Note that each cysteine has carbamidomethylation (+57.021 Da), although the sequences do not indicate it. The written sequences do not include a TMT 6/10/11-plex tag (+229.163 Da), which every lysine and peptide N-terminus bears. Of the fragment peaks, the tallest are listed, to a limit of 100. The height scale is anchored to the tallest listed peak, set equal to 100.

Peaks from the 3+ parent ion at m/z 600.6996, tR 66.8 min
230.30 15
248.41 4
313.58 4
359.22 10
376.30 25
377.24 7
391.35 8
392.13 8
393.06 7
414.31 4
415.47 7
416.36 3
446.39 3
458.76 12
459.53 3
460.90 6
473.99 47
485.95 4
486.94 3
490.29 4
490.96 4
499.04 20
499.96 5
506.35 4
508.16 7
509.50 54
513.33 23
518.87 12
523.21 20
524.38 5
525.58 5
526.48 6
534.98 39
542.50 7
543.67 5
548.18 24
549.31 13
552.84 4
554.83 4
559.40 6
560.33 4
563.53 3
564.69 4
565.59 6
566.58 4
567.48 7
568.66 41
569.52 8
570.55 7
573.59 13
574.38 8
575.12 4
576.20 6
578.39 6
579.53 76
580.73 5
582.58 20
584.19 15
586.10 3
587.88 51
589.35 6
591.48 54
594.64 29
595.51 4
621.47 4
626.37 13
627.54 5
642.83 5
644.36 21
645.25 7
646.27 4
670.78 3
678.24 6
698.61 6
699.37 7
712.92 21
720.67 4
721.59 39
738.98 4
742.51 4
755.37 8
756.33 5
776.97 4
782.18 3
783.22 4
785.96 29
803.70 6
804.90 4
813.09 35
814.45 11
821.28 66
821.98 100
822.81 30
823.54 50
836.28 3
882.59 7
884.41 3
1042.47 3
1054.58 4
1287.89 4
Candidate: ESIKEELHK [99%]
Mods: only the fixed ones; Molecular formula: C72[13C]12H141N16[15N]3O23; Error: +0.5 ppm; Bonds covered: 7 of 8; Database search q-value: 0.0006; Protein: Phospholipid/glycerol acyltransferase domain-containing protein (PAPYR_1783, A0ABQ8US52)
Interpreted peaks: b1 at 359.22 | y1 at 376.30 | y1 iso1 at 377.24 | b4(2+) at 458.76 | y2 at 513.33 | b5(2+) at 523.21 | b3 at 559.40 | b6(2+) at 587.88 | y6(2+) at 621.47 | y3 at 626.37 | y3 iso1 at 627.54 | b7(2+) at 644.36 | y8(2+) at 721.59 | y4 at 755.37 | y4 iso1 at 756.33 | y5 at 884.41 | b7 at 1287.89

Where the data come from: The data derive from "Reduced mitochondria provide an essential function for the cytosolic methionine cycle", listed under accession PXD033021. Sample organism: Paratrimastix pyriformis. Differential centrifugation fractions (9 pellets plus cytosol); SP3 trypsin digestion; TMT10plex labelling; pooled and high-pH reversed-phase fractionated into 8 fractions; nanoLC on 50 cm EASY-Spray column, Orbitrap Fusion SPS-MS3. Recorded for this sample: material: cells; tmt channels: differential centrifugation subcellular fractions (LOPIT). Enzymatic digestion was performed using trypsin. The peptide ions were fragmented by CID; the mass spectrometer was Orbitrap Fusion. Fragment masses are of low resolution, good to about 0.5 m/z.